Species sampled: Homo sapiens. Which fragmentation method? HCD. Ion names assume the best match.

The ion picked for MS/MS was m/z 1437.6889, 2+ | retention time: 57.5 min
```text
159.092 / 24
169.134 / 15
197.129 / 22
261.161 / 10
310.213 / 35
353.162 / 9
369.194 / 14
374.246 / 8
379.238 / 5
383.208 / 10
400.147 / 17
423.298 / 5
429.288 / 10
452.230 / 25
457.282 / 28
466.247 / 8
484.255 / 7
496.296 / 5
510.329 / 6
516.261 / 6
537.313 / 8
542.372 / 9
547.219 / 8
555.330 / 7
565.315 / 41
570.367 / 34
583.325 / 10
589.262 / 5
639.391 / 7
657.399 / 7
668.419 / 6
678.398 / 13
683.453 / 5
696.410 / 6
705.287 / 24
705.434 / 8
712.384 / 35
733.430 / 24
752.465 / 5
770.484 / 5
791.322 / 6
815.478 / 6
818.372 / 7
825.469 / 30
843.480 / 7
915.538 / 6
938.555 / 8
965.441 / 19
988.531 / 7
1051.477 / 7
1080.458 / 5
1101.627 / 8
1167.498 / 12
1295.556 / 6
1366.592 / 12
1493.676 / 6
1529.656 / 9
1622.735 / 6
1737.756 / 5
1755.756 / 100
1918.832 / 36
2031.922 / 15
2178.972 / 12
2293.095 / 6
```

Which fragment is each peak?
ion	m/z
y3 +HED	400.15
y4 +F	547.22
y6 +SA	705.29
y7 +I	818.37
y8 +F	965.44
y9 +D	1080.46
y10 +S	1167.50
y11 +Q	1295.56
y12 +A	1366.59
y13 +Y	1529.66
y15 +PE	1755.76
y16 +Y	1918.83
y17 +L	2031.92
y18 +F	2178.97
b4	484.26
b5 +V	583.33
b6 +L	696.41
b7 +F	843.48
y15-H2O	1737.76
b3-H2O	369.19
b4-H2O	466.25
b5-H2O	565.32
b6-H2O	678.40
b7-H2O	825.47
b8-H2O	938.56
b9-H2O	1101.63
a5	555.33
a6	668.42
int(PV-CO)	169.13
int(PV)	197.13
int(LF)	261.16
int(PVL)	310.21
int(LFL)	374.25
int(WPV)	383.21
int(PVLF)	457.28
int(WPVL)	496.30
int(PVLFL)	570.37
int(PEYAQ)	589.26
int(PVLFLY)	733.43
immonium W	159.09

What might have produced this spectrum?
LSWPVLFLYPEYAQSDFISAFHED [0.99]

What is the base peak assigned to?
m/z 1755.756 is y15: the last 15 residues (PEYAQSDFISAFHED), charge 1+.

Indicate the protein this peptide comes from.
Tetratricopeptide repeat protein 4 (TTC4, O95801), residues 274 to 297.

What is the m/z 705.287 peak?
m/z 705.287: y6, the last 6 residues (SAFHED), charge 1+.

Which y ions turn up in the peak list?
y3, y4, y6, y7, y8, y9, y10, y11, y12, y13, y15, y16, y17 and y18.